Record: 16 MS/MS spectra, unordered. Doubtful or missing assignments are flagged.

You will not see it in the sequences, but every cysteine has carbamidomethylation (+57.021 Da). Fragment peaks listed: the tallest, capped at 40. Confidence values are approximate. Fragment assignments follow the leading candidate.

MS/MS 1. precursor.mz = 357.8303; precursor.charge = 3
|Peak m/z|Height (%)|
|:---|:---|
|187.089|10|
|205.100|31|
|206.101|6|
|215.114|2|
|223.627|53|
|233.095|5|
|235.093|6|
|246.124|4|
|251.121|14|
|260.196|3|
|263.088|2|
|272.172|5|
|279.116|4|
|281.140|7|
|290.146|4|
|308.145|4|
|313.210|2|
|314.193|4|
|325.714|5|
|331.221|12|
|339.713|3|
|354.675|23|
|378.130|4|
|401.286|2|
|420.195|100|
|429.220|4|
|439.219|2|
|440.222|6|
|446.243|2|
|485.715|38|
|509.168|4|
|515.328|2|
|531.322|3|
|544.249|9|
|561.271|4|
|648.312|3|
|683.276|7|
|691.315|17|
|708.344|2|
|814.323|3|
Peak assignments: {"y2": 331.221, "y3": 446.243, "y3++": 223.627, "y4": 561.271, "y4++": 281.140, "y5": 708.344, "y5++": 354.675, "y6++": 420.195, "y7++": 485.715, "b2": 233.095, "y2-H2O": 313.210, "y2-NH3": 314.193, "y3-NH3": 429.220, "y3-NH3++": 215.114, "y4-NH3": 544.249, "y5-NH3": 691.315, "a2": 205.100, "internal MM-CO": 235.093, "internal MF-CO": 251.121, "internal MM": 263.088, "internal MF": 279.116, "internal FDD": 378.130, "internal MFDD": 509.168}
Suggested sequence: TMMFDDRR, confident
Modifications: none

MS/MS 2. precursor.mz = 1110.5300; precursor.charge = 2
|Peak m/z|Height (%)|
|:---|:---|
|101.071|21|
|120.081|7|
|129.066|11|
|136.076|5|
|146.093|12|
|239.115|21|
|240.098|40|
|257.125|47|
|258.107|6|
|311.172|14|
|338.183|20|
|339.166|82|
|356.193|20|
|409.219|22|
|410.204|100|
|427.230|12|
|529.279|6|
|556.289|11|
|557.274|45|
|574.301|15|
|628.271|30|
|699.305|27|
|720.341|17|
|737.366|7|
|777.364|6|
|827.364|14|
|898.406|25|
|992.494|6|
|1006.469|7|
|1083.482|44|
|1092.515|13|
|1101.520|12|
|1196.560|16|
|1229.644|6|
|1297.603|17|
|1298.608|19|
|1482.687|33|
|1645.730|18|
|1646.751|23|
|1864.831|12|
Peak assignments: {"y5": 628.271, "y6": 699.305, "y7": 827.364, "y8": 898.406, "y10": 1083.482, "y11": 1196.560, "y12": 1297.603, "y14": 1482.687, "y15": 1645.730, "b2": 257.125, "b3": 356.193, "b4": 427.230, "b5": 574.301, "b6": 737.366, "y1-H2O": 129.066, "y2-H2O": 258.107, "b2-H2O": 239.115, "b2-NH3": 240.098, "b3-H2O": 338.183, "b3-NH3": 339.166, "b4-H2O": 409.219, "b4-NH3": 410.204, "b5-H2O": 556.289, "b5-NH3": 557.274, "b6-NH3": 720.341, "b7-NH3": 777.364, "b9-NH3": 1006.469, "a1": 101.071, "precursor-NH3++": 1101.520, "imm(F)": 120.081, "imm(Y)": 136.076, "y12 isotope": 1298.608}
Suggested sequence: QQVAFYGQTLGQAQAHSQEQ isolated at M+1, fairly confident
Modifications: none

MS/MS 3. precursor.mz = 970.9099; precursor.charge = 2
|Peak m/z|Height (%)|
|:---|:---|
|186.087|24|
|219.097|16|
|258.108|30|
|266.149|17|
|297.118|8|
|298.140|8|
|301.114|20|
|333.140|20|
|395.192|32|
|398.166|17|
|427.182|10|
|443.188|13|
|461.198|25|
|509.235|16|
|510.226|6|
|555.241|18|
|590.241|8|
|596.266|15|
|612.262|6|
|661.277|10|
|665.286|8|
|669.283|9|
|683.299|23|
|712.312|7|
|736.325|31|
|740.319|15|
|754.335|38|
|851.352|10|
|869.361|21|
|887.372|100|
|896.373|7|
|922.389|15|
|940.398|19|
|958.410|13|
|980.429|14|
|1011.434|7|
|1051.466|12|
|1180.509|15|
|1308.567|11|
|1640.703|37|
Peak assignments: {"y2": 219.097, "y4": 333.140, "y5": 461.198, "y6": 590.241, "y7": 661.277, "y9": 887.372, "y10": 958.410, "y17": 1640.703, "b2": 186.087, "b3": 301.114, "b4": 398.166, "b9": 896.373, "y3-H2O": 258.108, "y5-H2O": 443.188, "y9-H2O": 869.361, "y10-H2O": 940.398, "internal PPA": 266.149, "internal PAE": 298.140, "internal PPAE": 395.192, "internal PEAE": 427.182, "internal PPAEN": 509.235, "internal PEAEQ": 555.241, "internal PPAENS": 596.266, "internal PEAEQG": 612.262}
Suggested sequence: (+43.01)-AADPPAENSSAPEAEQGGAE, confident
Modifications: carbamylation on the N-terminus

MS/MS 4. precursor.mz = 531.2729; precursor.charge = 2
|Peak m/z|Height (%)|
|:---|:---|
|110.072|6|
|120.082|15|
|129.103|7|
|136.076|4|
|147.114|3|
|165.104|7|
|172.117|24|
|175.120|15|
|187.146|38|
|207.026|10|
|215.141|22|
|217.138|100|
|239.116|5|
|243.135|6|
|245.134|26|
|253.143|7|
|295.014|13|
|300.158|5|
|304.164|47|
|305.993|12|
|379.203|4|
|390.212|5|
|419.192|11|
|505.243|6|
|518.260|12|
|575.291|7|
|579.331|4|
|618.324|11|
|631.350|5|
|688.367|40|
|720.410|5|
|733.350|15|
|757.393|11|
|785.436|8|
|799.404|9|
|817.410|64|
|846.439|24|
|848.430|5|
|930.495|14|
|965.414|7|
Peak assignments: {"y1": 175.120, "y2": 304.164, "y3": 419.192, "y4": 518.260, "y5": 631.350, "y6": 688.367, "y7": 817.410, "y8": 930.495, "b2": 245.134, "y7-H2O": 799.404, "a2": 217.138, "internal LE-CO": 215.141, "internal LE": 243.135, "internal LEG": 300.158}
Suggested sequence: MLEGLVDER, confident
Modifications: none

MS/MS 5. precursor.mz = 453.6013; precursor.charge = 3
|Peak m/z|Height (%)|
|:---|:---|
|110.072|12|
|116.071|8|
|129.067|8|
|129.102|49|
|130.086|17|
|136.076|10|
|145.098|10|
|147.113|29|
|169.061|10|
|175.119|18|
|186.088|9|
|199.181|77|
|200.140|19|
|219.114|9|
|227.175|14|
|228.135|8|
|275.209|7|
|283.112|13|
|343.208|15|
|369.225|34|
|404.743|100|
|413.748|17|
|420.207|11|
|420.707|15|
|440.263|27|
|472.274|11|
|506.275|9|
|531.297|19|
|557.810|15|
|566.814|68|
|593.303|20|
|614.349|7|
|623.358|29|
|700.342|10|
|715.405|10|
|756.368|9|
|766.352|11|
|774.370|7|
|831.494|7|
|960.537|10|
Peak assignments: {"y1": 147.113, "y2": 275.209, "y7": 831.494, "y8": 960.537, "y9++": 531.297, "y10++": 566.814, "y11++": 623.358, "b2": 227.175, "y1-H2O": 129.102, "y1-NH3": 130.086, "y10-H2O++": 557.810, "y11-H2O++": 614.349, "a2": 199.181}
Suggested sequence: LLATEDKEALKK, confident
Modifications: none

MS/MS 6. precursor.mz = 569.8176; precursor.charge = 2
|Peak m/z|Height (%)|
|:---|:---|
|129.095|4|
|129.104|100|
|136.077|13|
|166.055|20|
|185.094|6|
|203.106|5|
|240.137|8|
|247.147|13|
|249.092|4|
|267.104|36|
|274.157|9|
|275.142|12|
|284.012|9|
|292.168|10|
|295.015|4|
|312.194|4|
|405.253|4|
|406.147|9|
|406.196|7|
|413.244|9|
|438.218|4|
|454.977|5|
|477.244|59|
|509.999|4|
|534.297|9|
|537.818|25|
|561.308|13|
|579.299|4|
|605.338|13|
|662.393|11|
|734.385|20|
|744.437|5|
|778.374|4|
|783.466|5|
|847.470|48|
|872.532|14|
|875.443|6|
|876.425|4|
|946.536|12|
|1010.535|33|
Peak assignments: {"y1": 166.055, "y2": 267.104, "y4": 477.244, "y5": 605.338, "y6": 734.385, "y7": 847.470, "y8": 1010.535, "b2": 292.168, "b3": 405.253, "b4": 534.297, "b5": 662.393, "b7": 872.532, "y2-CH4SO": 203.106, "y2-H2O": 249.092, "y4-CH4SO": 413.244, "y7-CH4SO": 783.466, "y8-CH4SO": 946.536, "b2-H2O": 274.157, "b2-NH3": 275.142, "precursor-CH4SO++": 537.818, "precursor-NH3++": 561.308, "internal PIT": 312.194, "imm(Y)": 136.077}
Suggested sequence: KYLEKPITM(+15.99), confident
Modifications: oxidation on M9

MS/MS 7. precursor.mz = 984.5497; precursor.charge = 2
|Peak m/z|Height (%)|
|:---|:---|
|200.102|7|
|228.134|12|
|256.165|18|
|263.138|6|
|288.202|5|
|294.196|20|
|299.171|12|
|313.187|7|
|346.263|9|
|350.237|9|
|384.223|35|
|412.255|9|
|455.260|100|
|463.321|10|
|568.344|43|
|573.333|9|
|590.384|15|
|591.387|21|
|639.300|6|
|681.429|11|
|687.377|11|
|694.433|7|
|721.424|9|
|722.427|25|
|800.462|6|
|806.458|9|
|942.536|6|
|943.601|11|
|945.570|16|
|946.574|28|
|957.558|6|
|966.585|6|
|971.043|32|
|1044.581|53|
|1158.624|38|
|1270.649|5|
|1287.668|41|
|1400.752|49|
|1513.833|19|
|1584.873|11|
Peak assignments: {"y2": 288.202, "y5": 573.333, "y6": 687.377, "y7": 800.462, "y9": 1044.581, "y10": 1158.624, "y11": 1287.668, "y12": 1400.752, "y13": 1513.833, "y14": 1584.873, "b2": 256.165, "b3": 384.223, "b4": 455.260, "b5": 568.344, "b6": 681.429, "y11-NH3": 1270.649, "internal QA": 200.102, "internal VQ": 228.134, "internal VQA": 299.171, "internal QAI": 313.187, "internal VQAI": 412.255}
Suggested sequence: (+43.01)-LVQAIIENPFLNGEVIR, confident
Modifications: carbamylation on the N-terminus

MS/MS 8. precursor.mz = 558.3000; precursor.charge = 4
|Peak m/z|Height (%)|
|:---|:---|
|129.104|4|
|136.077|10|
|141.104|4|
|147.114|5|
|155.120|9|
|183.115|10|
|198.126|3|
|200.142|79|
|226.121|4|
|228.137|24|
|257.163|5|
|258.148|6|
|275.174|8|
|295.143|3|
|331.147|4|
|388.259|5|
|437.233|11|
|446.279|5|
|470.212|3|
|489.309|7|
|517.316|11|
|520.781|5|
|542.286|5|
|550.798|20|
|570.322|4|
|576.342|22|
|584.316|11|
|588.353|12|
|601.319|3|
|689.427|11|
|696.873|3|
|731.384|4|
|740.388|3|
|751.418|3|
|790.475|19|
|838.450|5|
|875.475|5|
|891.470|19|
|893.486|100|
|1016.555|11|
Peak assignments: {"y4": 446.279, "y5": 517.316, "y6": 588.353, "y7": 751.418, "y8": 838.450, "b10++": 584.316, "b12++": 696.873, "b13++": 740.388, "b2-NH3": 226.121, "b13-H2O++": 731.384, "imm(Y)": 136.077}
Suggested sequence: NKENDLRPSLPQSYAATVAR, fairly confident
Modifications: none

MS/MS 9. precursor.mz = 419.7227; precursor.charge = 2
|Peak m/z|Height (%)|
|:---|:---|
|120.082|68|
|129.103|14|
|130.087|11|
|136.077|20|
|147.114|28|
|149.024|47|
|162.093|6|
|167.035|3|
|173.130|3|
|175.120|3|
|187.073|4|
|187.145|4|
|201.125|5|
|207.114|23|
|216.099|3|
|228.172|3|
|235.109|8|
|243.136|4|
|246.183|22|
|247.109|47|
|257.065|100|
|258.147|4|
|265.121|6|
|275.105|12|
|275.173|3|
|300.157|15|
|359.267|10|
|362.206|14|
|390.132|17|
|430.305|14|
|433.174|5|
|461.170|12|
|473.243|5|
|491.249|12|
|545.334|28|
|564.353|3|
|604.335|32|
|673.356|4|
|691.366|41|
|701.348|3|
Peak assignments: {"y1": 147.114, "y2": 275.173, "y3": 362.206, "y4": 491.249, "y5": 604.335, "y6": 691.366, "b2": 235.109, "y1-H2O": 129.103, "y1-NH3": 130.087, "y2-NH3": 258.147, "y4-H2O": 473.243, "y6-H2O": 673.356, "a2": 207.114, "imm(F)": 120.082}
Suggested sequence: FSLESQK, confident
Modifications: none

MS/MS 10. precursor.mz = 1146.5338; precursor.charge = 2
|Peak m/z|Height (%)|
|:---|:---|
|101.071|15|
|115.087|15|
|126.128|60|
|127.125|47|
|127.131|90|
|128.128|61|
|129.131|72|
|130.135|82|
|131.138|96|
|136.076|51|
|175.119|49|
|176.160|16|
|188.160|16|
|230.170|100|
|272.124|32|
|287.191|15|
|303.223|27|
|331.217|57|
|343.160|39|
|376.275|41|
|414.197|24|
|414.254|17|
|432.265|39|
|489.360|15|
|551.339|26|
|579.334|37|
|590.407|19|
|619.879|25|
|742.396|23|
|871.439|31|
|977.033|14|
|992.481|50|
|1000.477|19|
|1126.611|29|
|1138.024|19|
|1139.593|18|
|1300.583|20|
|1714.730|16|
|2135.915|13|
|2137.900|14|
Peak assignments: {"y1": 175.119, "y4": 579.334, "y7": 992.481, "b6": 742.396, "b7": 871.439, "b8": 1000.477, "b11": 1300.583, "precursor-NH3++": 1138.024, "imm(Q)": 101.071, "imm(Y)": 136.076}
Suggested sequence: TKTTFYEEQGDYYSQYIR, tentative

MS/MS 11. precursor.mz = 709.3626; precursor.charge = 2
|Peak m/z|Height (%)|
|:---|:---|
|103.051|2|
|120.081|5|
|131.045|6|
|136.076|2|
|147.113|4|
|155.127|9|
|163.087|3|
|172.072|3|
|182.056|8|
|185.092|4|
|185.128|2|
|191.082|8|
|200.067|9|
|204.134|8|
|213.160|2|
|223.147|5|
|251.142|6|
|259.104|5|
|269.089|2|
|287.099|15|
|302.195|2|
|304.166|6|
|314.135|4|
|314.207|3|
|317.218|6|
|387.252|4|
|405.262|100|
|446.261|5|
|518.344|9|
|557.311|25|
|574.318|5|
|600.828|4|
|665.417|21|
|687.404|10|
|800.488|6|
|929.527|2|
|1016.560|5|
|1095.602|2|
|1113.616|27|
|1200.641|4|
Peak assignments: {"y1": 147.113, "y2": 204.134, "y3": 317.218, "y4": 446.261, "y5": 574.318, "y6": 687.404, "y7": 800.488, "y8": 929.527, "y9": 1016.560, "y10": 1113.616, "y10++": 557.311, "y11": 1200.641, "y11++": 600.828, "b1": 131.045, "y10-H2O": 1095.602, "b2-H2O": 200.067, "b3-H2O": 287.099, "a1": 103.051, "internal SP": 185.092, "internal PSE": 314.135}
Suggested sequence: (+43.01)-SSSPSEILQELGK, confident
Modifications: carbamylation on the N-terminus

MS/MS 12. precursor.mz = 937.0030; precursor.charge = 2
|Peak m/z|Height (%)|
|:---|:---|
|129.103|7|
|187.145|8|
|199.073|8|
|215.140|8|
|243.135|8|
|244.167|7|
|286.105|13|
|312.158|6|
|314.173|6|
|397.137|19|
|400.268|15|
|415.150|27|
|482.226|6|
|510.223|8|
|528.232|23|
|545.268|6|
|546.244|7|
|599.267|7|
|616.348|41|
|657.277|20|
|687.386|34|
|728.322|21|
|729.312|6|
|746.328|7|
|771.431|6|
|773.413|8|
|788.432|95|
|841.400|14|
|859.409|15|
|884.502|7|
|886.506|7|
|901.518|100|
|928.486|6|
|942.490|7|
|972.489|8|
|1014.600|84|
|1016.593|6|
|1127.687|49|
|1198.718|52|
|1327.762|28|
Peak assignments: {"y2": 244.167, "y3": 400.268, "y5": 616.348, "y6": 687.386, "y7": 788.432, "y8": 901.518, "y9": 1014.600, "y10": 1127.687, "y11": 1198.718, "y12": 1327.762, "b5": 546.244, "b7": 746.328, "b8": 859.409, "b9": 972.489, "y1-H2O": 129.103, "y8-NH3": 884.502, "b2-H2O": 199.073, "b4-H2O": 415.150, "b5-H2O": 528.232, "b6-H2O": 657.277, "b7-H2O": 728.322, "b8-H2O": 841.400, "precursor-NH3++": 928.486, "internal TL-CO": 187.145, "internal TL": 215.140, "internal LE": 243.135, "internal LEA": 314.173}
Suggested sequence: ESDTLEALLLTASERPK, confident
Modifications: none

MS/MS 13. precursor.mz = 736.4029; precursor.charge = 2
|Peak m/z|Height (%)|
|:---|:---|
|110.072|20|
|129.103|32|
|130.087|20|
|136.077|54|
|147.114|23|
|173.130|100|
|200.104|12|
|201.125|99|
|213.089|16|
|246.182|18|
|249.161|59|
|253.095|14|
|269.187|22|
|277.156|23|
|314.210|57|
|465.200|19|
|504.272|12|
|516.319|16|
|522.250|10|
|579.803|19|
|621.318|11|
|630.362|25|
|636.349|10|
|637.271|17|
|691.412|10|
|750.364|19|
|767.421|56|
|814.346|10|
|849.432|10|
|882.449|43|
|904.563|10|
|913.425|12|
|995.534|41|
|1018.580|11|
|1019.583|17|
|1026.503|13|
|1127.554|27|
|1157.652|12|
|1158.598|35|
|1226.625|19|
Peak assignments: {"y1": 147.114, "y2": 246.182, "y5": 516.319, "y6": 630.362, "y7": 767.421, "y8": 882.449, "y9": 995.534, "y10": 1158.598, "y10++": 579.803, "y11++": 636.349, "b2": 201.125, "b3": 314.210, "b10": 1127.554, "b11": 1226.625, "y1-H2O": 129.103, "y1-NH3": 130.087, "a2": 173.130, "internal LY-CO": 249.161, "internal DH": 253.095, "internal LY": 277.156, "imm(H)": 110.072, "imm(Y)": 136.077}
Suggested sequence: SLLYLDHNGNVVK, confident
Modifications: none

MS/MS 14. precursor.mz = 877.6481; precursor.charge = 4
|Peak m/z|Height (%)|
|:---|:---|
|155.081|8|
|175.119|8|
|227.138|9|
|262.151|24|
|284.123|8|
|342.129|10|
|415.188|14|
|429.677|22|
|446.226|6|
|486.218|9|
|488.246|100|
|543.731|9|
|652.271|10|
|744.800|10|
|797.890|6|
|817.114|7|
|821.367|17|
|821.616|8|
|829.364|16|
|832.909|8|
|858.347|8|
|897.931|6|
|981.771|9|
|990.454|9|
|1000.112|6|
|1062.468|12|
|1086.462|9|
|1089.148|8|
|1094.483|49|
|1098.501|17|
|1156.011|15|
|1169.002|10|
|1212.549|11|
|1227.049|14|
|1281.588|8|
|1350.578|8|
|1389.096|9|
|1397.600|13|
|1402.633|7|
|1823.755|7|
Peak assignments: {"y1": 175.119, "y2": 262.151, "y4": 488.246, "y7": 829.364, "y7++": 415.188, "y15++": 832.909, "y18++": 990.454, "y20++": 1098.501, "y21++": 1156.011, "y22++": 1212.549, "y26++": 1402.633, "y28+++": 1000.112, "y31+++": 1094.483, "b2": 227.138, "internal PG": 155.081, "internal PGE": 284.123, "internal PED": 342.129}
Suggested sequence: (+42.01)-ALPGEGHGGEHLDSEGEEAPRPMPSVPEDPESR, fairly confident
Modifications: acetylation on the N-terminus

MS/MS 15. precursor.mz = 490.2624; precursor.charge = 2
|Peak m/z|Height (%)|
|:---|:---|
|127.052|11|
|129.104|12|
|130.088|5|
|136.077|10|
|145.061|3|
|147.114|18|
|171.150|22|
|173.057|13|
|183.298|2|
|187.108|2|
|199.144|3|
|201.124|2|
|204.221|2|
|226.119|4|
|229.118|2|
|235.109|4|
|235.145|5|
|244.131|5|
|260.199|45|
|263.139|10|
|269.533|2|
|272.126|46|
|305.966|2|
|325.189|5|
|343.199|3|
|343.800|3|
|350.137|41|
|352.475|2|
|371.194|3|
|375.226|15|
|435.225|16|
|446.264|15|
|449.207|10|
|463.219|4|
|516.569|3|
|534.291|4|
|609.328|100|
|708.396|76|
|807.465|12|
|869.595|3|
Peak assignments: {"y1": 147.114, "y2": 260.199, "y3": 375.226, "y4": 446.264, "y5": 609.328, "y6": 708.396, "y7": 807.465, "b2": 173.057, "b3": 272.126, "b4": 371.194, "y1-H2O": 129.104, "y1-NH3": 130.088, "a2": 145.061, "a3": 244.131, "a4": 343.199, "internal VV-CO": 171.150, "internal VV": 199.144, "internal DI-CO": 201.124, "internal DI": 229.118, "internal YA": 235.109, "internal VY-CO": 235.145, "internal VY": 263.139, "internal YAD": 350.137, "internal VYAD": 449.207, "internal YADI": 463.219, "imm(Y)": 136.077}
Suggested sequence: GDVVYADIK, confident
Modifications: none

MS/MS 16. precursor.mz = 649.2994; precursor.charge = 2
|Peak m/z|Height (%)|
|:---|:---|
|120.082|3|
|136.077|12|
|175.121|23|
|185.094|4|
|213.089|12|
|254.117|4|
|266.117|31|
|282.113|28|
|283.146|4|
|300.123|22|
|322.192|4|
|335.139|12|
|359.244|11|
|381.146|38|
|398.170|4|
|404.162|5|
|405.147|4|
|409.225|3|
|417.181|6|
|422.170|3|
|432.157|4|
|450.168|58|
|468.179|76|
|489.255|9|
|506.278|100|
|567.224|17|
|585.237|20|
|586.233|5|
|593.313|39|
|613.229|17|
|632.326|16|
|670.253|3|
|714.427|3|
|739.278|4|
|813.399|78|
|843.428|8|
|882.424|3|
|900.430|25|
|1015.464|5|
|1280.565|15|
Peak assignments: {"y1": 175.121, "y2": 322.192, "y3": 409.225, "y4": 506.278, "y5": 593.313, "y7": 813.399, "y8": 900.430, "y9": 1015.464, "b3": 283.146, "b4": 398.170, "y4-NH3": 489.255, "y6-H2O": 632.326, "y8-H2O": 882.424, "b3-NH3": 266.117, "b4-NH3": 381.146, "b5-NH3": 468.179, "internal SP": 185.094, "internal PD": 213.089, "internal PDS-H2O": 282.113, "internal PDS": 300.123, "imm(F)": 120.082, "imm(Y)": 136.077}
Suggested sequence: QGPDSYGSPSFR, confident
Modifications: none

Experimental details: The biological source of the sample is Homo sapiens. Note that fragmentation was by HCD.